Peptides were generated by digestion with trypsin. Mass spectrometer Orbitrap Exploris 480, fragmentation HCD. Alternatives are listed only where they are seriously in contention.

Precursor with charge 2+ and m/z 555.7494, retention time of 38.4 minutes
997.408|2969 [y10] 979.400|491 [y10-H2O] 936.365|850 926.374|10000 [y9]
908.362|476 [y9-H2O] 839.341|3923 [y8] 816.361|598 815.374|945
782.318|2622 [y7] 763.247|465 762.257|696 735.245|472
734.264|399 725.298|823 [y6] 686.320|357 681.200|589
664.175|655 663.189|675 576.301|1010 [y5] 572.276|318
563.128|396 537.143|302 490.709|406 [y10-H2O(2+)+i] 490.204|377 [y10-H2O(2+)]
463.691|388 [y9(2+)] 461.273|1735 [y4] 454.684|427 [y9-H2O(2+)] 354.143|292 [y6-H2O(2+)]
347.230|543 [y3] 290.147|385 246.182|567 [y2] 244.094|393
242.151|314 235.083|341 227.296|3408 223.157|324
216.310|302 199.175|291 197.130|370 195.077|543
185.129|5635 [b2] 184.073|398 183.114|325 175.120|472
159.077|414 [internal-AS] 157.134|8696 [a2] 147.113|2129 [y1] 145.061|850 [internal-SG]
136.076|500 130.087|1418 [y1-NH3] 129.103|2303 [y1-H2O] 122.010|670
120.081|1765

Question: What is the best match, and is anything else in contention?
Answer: LASGGC[Methylthio]DNTVK
Probability: 0.99

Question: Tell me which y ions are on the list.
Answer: y1, y2, y3, y4, y5, y6, y7, y8, y9 and y10.